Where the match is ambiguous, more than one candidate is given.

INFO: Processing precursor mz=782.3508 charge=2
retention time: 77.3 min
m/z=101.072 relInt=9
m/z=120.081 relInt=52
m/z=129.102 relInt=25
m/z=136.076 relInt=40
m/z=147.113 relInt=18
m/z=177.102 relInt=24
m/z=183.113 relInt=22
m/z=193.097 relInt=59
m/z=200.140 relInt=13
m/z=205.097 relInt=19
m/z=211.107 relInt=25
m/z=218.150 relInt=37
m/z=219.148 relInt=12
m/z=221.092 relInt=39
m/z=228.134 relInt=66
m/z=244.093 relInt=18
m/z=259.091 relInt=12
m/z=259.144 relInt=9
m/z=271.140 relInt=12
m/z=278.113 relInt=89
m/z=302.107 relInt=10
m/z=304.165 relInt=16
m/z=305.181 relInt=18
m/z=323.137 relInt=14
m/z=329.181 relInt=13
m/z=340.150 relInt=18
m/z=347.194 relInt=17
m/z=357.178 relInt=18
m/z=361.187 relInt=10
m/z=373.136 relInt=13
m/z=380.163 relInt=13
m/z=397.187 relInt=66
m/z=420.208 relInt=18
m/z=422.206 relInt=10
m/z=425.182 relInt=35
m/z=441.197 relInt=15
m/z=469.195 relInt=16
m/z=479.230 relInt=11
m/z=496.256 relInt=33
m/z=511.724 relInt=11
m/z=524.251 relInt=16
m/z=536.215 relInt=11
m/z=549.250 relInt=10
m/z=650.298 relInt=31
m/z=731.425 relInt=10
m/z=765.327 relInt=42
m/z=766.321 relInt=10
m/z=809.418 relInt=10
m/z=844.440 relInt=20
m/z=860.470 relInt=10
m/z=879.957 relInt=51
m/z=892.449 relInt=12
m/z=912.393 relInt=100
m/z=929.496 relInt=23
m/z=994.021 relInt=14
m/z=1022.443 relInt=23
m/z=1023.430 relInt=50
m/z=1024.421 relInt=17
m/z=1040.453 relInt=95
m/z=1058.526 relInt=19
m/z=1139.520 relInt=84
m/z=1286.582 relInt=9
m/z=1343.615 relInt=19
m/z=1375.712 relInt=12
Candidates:
1. GYGFVQFDTEDSAK | very high, 99%
PTMs: none
Intensity explained: 70%
Bonds covered: 12 of 13
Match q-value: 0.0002
Peak labels:
mz,ion
101.072,imm. Q
120.081,imm. F
129.102,y1-H2O
136.076,imm. Y
147.113,y1
177.102,int. GF-CO
193.097,a2
200.140,y2-H2O
205.097,int. GF
218.150,y2
221.092,b2
228.134,int. VQ
278.113,b3
304.165,int. GFV
305.181,y3
397.187,a4
420.208,y4
425.182,b4
496.256,a5
511.724,y9-H2O++
524.251,b5
549.250,y5
650.298,y6
765.327,y7
912.393,y8
1022.443,y9-H2O
1023.430,y9-NH3
1040.453,y9
1139.520,y10
1286.582,y11
1343.615,y12

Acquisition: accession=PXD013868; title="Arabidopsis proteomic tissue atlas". Sampled organism(s): Arabidopsis thaliana. Conditions of this sample: strain: Columbia-0; genotype: wild type. Cleavage enzyme: trypsin. MS instrument: Q Exactive HF | fragmentation: HCD.